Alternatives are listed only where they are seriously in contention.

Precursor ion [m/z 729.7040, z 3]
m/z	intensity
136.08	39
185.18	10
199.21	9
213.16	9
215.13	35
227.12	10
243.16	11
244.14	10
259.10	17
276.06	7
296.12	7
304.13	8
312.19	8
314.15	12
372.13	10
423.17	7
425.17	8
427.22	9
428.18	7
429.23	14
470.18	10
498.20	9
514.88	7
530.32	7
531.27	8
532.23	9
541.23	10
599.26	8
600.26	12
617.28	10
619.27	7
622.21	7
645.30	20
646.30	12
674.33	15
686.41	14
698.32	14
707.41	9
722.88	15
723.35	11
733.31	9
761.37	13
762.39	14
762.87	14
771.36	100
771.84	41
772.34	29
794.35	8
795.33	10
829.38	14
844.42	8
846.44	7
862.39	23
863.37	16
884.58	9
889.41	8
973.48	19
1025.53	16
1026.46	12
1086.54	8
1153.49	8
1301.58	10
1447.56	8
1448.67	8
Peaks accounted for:
imm(Y) 136.08
a(2) 215.13
y(2)-NH3 227.12
b(2) 243.16
y(2) 244.14
a(3) 312.19
y(3) 372.13
a(4) 427.22
y(4) 429.23
y(5) 530.32
y(6)-H2O 599.26
y(6)-NH3 600.26
y(6) 617.28
y(7) 674.33
y(8) 761.37
b(15) 2+ 829.38
y(9)-H2O 844.42
y(9) 862.39
y(9) isotope 863.37
y(18) 2+ 973.48
y(10) 1025.53
y(10) isotope 1026.46
y(11) 1153.49
y(13) 1447.56
y(13) isotope 1448.67
Proposed sequence: IEPDTLAFFQYTSGSTGKPK (0.99)
PTMs: none
Molecular formula: C100H151N23O32
Monoisotopic mass: 2186.0895 Da
Organism: Trichodesmium erythraeum

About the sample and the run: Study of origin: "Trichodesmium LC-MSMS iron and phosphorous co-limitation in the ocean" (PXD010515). Sample species: Trichodesmium erythraeum IMS101. Sample details: strain: IMS101. Enzyme: trypsin. What were the spectra measured on? Orbitrap Fusion. The fragment scans are low resolution (about ±0.5 m/z).